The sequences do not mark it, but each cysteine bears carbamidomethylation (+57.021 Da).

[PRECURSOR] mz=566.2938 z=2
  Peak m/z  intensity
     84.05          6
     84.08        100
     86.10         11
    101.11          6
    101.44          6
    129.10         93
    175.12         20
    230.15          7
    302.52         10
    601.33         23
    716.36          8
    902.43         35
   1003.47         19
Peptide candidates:
1. KTWDSLPER (99%)
Chemical formula: C50H78N14O16; Explained intensity: 68%; Backbone bonds with an ion: 5 of 8; Observed mass: 1130.573 Da; Residues the ladder does not order: S5-E8
Interpreted peaks: 175.12 y1, 601.33 y5, 716.36 y6, 902.43 y7, 1003.47 y8, 230.15 b2, 101.11 a1, 84.05 immonium E-H2O, 84.08 immonium K-NH3, 86.10 immonium L/I

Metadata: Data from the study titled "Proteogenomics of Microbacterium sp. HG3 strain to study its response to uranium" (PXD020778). Organism(s): Microbacterium sp. Conditions of this sample: strain: HG3. The digest was prepared with trypsin. The instrument in this experiment was Q Exactive HF.